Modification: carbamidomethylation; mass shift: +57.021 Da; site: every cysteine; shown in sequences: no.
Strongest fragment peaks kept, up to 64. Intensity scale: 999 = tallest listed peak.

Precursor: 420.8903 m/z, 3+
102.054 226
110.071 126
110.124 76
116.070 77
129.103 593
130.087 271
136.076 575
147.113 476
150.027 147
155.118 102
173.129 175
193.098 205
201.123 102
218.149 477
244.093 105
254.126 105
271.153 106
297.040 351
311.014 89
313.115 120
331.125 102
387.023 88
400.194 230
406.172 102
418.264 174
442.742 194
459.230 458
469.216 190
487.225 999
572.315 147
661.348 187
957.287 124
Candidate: NRESINESLAK, probability 99%
Calculated mass: 1259.6470 Da | Share of listed intensity explained: 66% | Bond coverage: 7 of 10 | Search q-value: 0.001 | Protein match: Fibronectin type-III domain-containing protein (HMPREF9195_00674, A0AA87NW58) | Protein positions: 766-776 | Order taken from the database: N1-R2, N6-E7, S8-L9
Fragment matches: 102.054 = E immonium | 129.103 = y1-H2O | 130.087 = y1-NH3 | 147.113 = y1 | 201.123 = y2-NH3 | 218.149 = y2 | 244.093 = int(NE) | 254.126 = b2-NH3 | 271.153 = b2 | 313.115 = int(NES-H2O) | 331.125 = int(NES) | 400.194 = b3 | 418.264 = y4 | 459.230 = a4 | 469.216 = b4-H2O | 487.225 = b4 | 661.348 = y6

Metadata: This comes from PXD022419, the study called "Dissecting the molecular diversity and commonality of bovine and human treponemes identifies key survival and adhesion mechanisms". Sample conditions: material: cell pellet. Digestion enzyme: trypsin. The instrument in this experiment was Q Exactive.